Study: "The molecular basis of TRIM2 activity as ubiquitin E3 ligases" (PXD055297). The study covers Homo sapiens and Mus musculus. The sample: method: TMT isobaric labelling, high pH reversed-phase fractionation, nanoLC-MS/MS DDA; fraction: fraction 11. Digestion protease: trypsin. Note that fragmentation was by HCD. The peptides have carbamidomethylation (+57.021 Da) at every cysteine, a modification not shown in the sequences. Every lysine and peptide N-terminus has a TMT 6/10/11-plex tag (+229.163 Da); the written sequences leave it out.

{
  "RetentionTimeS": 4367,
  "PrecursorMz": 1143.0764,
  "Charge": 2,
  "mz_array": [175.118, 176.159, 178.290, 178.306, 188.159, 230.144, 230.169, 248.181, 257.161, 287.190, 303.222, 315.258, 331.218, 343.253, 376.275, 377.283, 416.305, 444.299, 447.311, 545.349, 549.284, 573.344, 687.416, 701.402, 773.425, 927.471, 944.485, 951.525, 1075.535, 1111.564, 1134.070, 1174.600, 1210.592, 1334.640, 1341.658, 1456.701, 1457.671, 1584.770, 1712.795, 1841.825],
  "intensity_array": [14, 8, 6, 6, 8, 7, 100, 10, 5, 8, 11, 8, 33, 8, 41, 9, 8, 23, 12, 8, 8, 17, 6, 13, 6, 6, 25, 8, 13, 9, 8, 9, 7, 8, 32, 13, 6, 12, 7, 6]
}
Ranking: {"TLEQQDMVCYTAQTLVR": "99%"}
PTMs: only the fixed ones | Calculated monoisotopic mass: 2284.1394 Da | Matched intensity: 71% | Bond coverage: 11 of 16 | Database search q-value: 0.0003 | From protein: Interleukin enhancer-binding factor 2 (ILF2, Q12905) | Residues: 303-319 | Species: Homo sapiens | Neutral mass: 2284.138 Da | Cleavage: one end was not made by the enzyme
Fragment assignments:
mz,ion
175.12,y1
230.17,cleaved tag
257.16,y2-NH3
303.22,a1
331.22,b1
416.31,a2
444.30,b2
545.35,a3
573.34,b3
687.42,y6
701.40,b4
927.47,b6-NH3
944.49,b6
951.53,y8
1075.54,b7
1111.56,y9
1134.07,precursor-H2O 2+
1174.60,b8
1334.64,b9
1341.66,y11
1456.70,y12
1584.77,y13
1712.80,y14
1841.83,y15